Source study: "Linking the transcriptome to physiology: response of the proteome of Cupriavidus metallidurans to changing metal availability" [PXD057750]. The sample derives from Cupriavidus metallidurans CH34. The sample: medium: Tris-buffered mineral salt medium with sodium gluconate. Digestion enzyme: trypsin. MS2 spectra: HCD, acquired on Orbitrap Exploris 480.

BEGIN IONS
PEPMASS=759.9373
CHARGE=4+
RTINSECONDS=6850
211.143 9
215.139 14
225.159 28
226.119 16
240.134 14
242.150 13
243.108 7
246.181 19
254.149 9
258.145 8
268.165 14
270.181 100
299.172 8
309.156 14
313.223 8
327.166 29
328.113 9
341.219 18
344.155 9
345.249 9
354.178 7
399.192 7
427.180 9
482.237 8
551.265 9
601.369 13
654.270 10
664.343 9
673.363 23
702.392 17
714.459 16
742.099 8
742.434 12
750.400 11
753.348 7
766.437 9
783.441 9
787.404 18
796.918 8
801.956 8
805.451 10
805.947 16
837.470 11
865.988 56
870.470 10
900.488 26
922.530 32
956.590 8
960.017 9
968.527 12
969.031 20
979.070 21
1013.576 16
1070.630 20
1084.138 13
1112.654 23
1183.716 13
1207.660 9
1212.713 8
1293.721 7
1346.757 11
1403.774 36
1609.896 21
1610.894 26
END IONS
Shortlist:
1. ITGGQGVTVGPILLGAAKPVH(cam)ILNPQATTR 90%
Mods: carbamidomethylation on H21
Chemical formula: C135H230N40O39
Theoretical neutral mass: 3035.7244 Da
Cleavages seen: 16 of 29
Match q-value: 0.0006
From protein: NADP-dependent fused malic enzyme oxidoreductase phosphotransacetylase (maeB, Q1LQ12)
Position in protein: 727-756
Taxon: Cupriavidus metallidurans
Residues whose order the peaks leave open: I1-T2, G3-V7, T8-V9, P11-I12, P19-V20, P25-R30
Matched peaks:
215.139 b2
240.134 int(GVT-H2O)
242.150 int(LGA)
243.108 int(GGQ)
254.149 b3-H2O
258.145 int(GVT)
268.165 int(GPI)
341.219 int(ILN)
344.155 int(TGGQ)
673.363 y6
702.392 y12++
742.099 y21+++
742.434 y21+++ isotope
766.437 y13++
787.404 y7
801.956 y14++
837.470 y15++
865.988 y16++
870.470 b10
900.488 y8
922.530 y17++
979.070 y18++
1013.576 y9
1084.138 y20++
1112.654 y21++
1207.660 y10
1212.713 y23++
1346.757 b15-NH3
1403.774 y12